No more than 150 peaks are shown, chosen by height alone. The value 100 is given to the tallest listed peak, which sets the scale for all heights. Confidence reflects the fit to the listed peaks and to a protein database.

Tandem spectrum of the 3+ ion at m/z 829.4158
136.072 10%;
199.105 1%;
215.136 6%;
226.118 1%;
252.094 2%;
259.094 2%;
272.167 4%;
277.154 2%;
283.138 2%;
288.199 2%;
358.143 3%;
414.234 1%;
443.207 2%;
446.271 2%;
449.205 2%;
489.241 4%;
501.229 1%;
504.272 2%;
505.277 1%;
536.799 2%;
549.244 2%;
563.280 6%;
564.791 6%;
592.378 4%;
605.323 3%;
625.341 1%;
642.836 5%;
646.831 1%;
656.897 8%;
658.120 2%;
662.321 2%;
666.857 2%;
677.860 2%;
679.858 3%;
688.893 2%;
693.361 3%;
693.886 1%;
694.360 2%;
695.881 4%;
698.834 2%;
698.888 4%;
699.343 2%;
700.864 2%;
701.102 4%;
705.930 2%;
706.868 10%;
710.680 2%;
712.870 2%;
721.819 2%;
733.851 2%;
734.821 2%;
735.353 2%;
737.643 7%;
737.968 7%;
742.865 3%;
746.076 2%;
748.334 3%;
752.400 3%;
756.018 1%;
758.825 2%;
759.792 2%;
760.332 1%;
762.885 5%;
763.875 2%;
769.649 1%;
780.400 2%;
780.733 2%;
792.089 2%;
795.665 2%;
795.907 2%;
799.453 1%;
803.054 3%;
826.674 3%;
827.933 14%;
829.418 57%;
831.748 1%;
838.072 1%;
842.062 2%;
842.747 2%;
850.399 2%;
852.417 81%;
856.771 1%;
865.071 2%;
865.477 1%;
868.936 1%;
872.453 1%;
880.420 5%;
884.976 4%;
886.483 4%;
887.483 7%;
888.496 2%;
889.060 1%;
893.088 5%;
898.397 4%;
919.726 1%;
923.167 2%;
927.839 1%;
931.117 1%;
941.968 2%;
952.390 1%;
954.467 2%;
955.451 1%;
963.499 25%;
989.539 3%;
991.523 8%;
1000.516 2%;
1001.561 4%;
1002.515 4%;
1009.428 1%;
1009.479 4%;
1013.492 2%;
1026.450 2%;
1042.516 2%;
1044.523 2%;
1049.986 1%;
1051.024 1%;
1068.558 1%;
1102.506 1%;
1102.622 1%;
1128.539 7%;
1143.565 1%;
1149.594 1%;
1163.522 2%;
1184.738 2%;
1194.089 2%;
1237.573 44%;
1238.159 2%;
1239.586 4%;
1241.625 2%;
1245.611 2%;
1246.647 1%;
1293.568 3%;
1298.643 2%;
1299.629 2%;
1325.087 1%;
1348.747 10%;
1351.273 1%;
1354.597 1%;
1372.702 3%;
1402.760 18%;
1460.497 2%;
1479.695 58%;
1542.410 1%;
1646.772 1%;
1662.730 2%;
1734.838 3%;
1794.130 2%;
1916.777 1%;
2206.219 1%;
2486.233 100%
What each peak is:
* 288.199 = y2
* 443.207 = b4
* 504.272 = y4
* 605.323 = y5
* 679.858 = b13++
* 693.361 = b6
* 694.360 = b6 M+1
* 735.353 = y6-NH3
* 752.400 = y6
* 829.418 = precursor+++
* 954.467 = y8
* 963.499 = b9
* 1013.492 = y19-H2O++
* 1042.516 = b20++
* 1128.539 = y10
* 1143.565 = y21++
* 1241.625 = y11
* 1245.611 = b12
* 1298.643 = y12
* 1734.838 = b17
* 2486.233 = precursor
Best hit: EAIEIHNGVPQGLSSAMFTTDLR (0.90)
Calculated monoisotopic mass: 2485.2271 Da | Precursor error: -0.6 ppm | Backbone bonds with an ion: 13 of 22 | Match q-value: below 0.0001 | From protein: NAD-dependent aldehyde dehydrogenase (CPM_0623, A0A1N5TPY2) | Position in protein: 416-438 | Organism: Cuniculiplasma divulgatum

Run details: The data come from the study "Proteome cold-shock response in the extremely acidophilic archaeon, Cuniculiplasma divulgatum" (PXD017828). Derived from Cuniculiplasma divulgatum. The study asks how the acidophilic archaeon Cuniculiplasma divulgatum responds to a short cold shock. Triplicate exponential cultures grown at 37 °C were split; one half was placed at 0 °C for 3 h while the other half stayed at 37 °C, and intracellular proteomes were compared by label-free quantification. The sample: strain: S5 (JCM 30642T); material: cells; medium: modified DSMZ medium 88. Proteolysis was carried out with trypsin.